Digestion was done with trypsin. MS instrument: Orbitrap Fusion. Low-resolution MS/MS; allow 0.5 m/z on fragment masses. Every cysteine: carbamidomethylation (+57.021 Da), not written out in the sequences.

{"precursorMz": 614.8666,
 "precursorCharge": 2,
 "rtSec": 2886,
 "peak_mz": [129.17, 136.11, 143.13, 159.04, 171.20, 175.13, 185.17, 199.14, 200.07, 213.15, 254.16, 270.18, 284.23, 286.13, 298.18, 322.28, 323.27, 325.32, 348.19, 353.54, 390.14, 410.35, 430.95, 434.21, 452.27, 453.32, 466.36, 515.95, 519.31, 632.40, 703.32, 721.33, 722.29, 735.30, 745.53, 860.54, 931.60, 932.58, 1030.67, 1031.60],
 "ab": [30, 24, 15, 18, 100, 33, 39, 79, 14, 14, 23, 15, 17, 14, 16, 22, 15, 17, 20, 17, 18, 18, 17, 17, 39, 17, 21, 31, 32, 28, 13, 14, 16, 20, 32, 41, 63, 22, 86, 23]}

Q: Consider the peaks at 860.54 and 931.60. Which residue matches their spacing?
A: Observed difference: 71.06. Matching residue: alanine (A). Residue mass: 71.04.

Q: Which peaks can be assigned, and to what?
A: 175.13 y1 | 390.14 y3 | 519.31 y4 | 632.40 y5 | 745.53 y6 | 860.54 y7 | 430.95 y7 2+ | 931.60 y8 | 1030.67 y9 | 515.95 y9 2+ | 199.14 b2 | 298.18 b3 | 286.13 y2-NH3 | 171.20 a2 | 270.18 a3 | 466.36 y8 2+ or b5-H2O | 932.58 y8 isotope | 1031.60 y9 isotope

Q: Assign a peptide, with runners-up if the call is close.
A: {"VVVADLLESKR": "99%"}

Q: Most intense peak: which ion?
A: Peak m/z 171.20 -> a2: the first 2 residues (VV), charge 1+, minus CO.

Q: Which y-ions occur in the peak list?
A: y1, y3, y4, y5, y6, y7, y8 and y9.

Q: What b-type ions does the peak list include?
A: b2 and b3.

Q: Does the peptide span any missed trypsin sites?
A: Yes; the enzyme missed 1, after K10.